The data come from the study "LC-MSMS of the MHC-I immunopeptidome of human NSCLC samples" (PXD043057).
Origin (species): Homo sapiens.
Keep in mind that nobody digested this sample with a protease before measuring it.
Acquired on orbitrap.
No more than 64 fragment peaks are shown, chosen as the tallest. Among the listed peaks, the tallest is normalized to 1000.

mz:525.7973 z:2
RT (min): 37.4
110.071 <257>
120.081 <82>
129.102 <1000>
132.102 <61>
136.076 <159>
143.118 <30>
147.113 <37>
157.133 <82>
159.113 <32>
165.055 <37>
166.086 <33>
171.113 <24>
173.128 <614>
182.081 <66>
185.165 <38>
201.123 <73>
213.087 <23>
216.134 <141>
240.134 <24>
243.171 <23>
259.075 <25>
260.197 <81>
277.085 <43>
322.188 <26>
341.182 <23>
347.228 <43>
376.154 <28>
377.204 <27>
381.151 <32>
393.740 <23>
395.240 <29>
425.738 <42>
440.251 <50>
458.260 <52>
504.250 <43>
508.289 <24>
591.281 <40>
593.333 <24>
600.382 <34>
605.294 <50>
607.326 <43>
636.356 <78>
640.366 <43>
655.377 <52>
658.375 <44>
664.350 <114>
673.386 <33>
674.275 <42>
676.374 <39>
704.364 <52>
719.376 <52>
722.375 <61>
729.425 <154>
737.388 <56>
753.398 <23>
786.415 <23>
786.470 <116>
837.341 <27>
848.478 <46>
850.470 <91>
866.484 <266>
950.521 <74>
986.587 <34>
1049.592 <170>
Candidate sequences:
#1 SLKEM[+15.9949]VSKL	confident
Modified residues: oxidation on M5
Monoisotopic mass: 1049.5791 Da
Mass error: +0.9 ppm
Explained intensity: 31%
Cleavages seen: 7 of 8
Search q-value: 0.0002
Protein: 6-phosphogluconate dehydrogenase, decarboxylating (PGD, P52209)
Location: 57-65
Organism: Homo sapiens
Neutral mass: 1049.580 Da
Residues whose order the peaks leave open: S1-L2
Labelled peaks: 132.102 = y_1, 173.128 = a_2, 201.123 = b_2, 243.171 = y_2-NH3, 260.197 = y_2, 347.228 = y_3, 376.154 = internal EM[+15.9949]V, 393.740 = y_7-CH4SO++, 425.738 = y_7++, 440.251 = b_4-H2O, 458.260 = b_4, 504.250 = internal KEM[+15.9949]V, 593.333 = y_5, 605.294 = b_5, 640.366 = b_6-CH4SO, 658.375 = y_6-CH4SO, 676.374 = a_6, 704.364 = b_6, 722.375 = y_6, 786.470 = y_7-CH4SO, 850.470 = y_7